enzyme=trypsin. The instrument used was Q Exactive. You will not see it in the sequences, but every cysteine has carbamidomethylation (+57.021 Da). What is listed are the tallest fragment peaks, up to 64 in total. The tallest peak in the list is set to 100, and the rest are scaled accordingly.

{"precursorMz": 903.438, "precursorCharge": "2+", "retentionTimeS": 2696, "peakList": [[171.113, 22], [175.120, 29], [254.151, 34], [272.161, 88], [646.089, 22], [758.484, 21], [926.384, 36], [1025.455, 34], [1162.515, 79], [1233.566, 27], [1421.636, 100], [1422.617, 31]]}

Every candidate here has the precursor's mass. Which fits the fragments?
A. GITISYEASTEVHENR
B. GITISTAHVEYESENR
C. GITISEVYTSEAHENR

GITISTAHVEYESENR, option B.

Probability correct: 99%
Assignments: b2 171.113, y1 175.120, b3-H2O 254.151, b3 272.161, y7 926.384, y8 1025.455, y9 1162.515, y10 1233.566, y12 1421.636